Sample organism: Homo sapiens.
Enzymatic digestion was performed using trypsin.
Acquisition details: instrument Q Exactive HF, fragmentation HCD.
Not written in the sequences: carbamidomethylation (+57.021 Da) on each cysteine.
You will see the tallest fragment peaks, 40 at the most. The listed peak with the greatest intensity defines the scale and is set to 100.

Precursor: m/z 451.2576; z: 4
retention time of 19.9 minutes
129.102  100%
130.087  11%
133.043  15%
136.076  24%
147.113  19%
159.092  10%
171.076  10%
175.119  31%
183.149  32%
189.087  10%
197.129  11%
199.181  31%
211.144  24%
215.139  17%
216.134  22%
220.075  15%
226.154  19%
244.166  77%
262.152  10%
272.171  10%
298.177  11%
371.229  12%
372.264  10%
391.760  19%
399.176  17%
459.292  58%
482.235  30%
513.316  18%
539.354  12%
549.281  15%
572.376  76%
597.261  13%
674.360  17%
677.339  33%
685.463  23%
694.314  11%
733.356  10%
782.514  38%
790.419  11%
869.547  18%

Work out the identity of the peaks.
y1: 147.113
y2: 244.166
y3: 372.264
y4: 459.292
y5: 572.376
y6: 685.463
y7: 782.514
y7(2+): 391.760
y8: 869.547
b3: 371.229
y1-H2O: 129.102
y1-NH3: 130.087
y2-H2O: 226.154
int. SPI: 298.177
int. PIISK: 539.354
imm. C(cam): 133.043

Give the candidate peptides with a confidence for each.
IKELTSTCSPIISKPK
Match confidence: secure

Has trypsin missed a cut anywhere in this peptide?
The peptide has 1, after K2.

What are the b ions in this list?
b3.